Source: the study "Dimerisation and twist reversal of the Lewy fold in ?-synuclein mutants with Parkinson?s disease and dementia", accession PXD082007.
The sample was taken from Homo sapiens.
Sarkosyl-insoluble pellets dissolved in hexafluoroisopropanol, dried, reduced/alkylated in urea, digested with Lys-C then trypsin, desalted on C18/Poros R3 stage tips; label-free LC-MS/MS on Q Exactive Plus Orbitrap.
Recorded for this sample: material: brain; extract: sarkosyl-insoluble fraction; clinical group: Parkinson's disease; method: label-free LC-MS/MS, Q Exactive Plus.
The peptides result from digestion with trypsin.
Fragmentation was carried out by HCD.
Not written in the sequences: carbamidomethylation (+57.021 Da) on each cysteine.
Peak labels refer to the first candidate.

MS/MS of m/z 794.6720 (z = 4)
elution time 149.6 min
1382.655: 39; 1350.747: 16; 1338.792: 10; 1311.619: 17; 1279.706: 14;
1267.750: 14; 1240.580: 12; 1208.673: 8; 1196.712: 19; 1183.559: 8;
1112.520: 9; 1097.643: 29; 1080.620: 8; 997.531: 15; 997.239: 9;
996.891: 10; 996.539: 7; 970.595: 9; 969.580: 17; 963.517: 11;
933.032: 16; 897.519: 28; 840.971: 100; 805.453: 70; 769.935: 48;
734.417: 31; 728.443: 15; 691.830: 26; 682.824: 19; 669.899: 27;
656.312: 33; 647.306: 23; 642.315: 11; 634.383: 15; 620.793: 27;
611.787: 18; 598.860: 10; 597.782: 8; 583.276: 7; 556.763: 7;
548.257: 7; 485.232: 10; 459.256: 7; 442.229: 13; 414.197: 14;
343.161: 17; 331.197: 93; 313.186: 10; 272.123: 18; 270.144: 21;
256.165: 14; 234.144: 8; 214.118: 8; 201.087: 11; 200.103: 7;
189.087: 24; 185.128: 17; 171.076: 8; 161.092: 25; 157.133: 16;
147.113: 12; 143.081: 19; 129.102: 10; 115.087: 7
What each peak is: 147.113 (y1) | 234.144 (y2) | 331.197 (y3) | 459.256 (y4) | 728.443 (y6) | 969.580 (y8) | 1097.643 (y9) | 1196.712 (y10) | 598.860 (y10++) | 1267.750 (y11) | 634.383 (y11++) | 1338.792 (y12) | 669.899 (y12++) | 734.417 (y13++) | 769.935 (y14++) | 805.453 (y15++) | 840.971 (y16++) | 897.519 (y17++) | 933.032 (y18++) | 963.517 (y28+++) | 996.539 (y29+++) | 189.087 (b2) | 1112.520 (b10) | 556.763 (b10++) | 1183.559 (b11) | 1240.580 (b12) | 620.793 (b12++) | 1311.619 (b13) | 656.312 (b13++) | 1382.655 (b14) | 691.830 (b14++) | 129.102 (y1-H2O) | 313.186 (y3-H2O) | 442.229 (y4-NH3) | 1080.620 (y9-NH3) | 171.076 (b2-H2O) | 270.144 (b3-H2O) | 548.257 (b10-NH3++) | 583.276 (b11-H2O++) | 611.787 (b12-H2O++) | 647.306 (b13-H2O++) | 682.824 (b14-H2O++) | 161.092 (a2) | 115.087 (int. AA-CO) | 143.081 (int. AA) | 157.133 (int. AI-CO) | 185.128 (int. AI) | 200.103 (int. AGA) | 201.087 (int. AE) | 214.118 (int. AAA) | 256.165 (int. AAI) | 272.123 (int. AAE) | 343.161 (int. AAAE)
Best match: TSVTQTHLEDAGAAIAAAEAAVQQLRIQPSK (confidence 99%)
Calculated monoisotopic mass: 3174.6633 Da; Precursor error: -1.4 ppm; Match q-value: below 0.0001; From protein: Isoform 3 of Protein piccolo (PCLO, Q9Y6V0-3); Protein positions: 323-353; Protein's organism: Homo sapiens; Order not fixed by the main ion series: T1-S2, T4-D10, Q24-L25, R26-I27